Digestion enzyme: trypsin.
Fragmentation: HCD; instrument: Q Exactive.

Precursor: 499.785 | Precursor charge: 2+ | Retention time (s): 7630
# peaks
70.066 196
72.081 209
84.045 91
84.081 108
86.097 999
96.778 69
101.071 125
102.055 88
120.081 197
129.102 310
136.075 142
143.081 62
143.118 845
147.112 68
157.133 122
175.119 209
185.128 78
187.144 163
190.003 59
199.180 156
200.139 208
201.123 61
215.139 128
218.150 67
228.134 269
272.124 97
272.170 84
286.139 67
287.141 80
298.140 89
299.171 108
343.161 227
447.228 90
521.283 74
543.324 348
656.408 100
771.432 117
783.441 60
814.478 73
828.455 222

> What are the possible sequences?
(+57.02)-LGDLPGLTR 85%

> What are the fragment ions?
70.066 [imm(P)], 86.097 [imm(L/I)], 143.118 [a1], 175.119 [y1], 187.144 [int. LT-28], 200.139 [a2], 215.139 [int. LT], 228.134 [b2], 286.139 [int. GDL], 343.161 [b3], 543.324 [y5], 656.408 [y6], 771.432 [y7], 828.455 [y8]

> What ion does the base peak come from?
m/z 86.097 is labelled imm(L/I), which refers to the immonium ion of leucine or isoleucine.

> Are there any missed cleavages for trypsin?
No.

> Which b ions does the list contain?
b2 and b3.

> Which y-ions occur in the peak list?
y1, y5, y6, y7 and y8.